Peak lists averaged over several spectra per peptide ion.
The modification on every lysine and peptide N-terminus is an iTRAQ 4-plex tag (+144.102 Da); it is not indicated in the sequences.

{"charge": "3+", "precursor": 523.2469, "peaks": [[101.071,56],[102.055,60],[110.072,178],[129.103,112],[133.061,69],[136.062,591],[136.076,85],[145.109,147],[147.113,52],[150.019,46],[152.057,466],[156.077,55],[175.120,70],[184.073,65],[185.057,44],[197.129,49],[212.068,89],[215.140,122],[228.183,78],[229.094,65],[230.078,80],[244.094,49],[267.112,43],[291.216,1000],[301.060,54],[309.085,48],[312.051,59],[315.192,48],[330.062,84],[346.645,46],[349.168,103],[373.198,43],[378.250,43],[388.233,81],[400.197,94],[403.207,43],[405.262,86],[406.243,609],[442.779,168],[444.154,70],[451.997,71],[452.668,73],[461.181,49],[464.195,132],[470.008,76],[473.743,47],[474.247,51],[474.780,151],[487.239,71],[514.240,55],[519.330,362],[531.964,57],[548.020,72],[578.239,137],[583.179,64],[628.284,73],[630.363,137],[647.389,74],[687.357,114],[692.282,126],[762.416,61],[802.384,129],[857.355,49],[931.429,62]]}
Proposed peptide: GM[Oxidation]DNNNDQLDK
Conf.: 99%
Calculated mass: 1566.7188 Da | Share of listed intensity explained: 45% | Bonds covered: 9 of 10 | Stretches of unproven order: G1-M2
Fragment assignments:
mz,ion
101.071,Q immonium
145.109,cleaved tag
291.216,y1
315.192,y4-18(2+)
349.168,b2
373.198,y5-17(2+)
388.233,y2-18
400.197,b3-64
406.243,y2
464.195,b3
487.239,y7-17(2+)
514.240,b4-64
519.330,y3
578.239,b4
628.284,b5-64
630.363,y4-17
647.389,y4
692.282,b5
762.416,y5
857.355,b7-64

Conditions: The sample originates from Plasmodium falciparum. MS/MS fragmentation: HCD.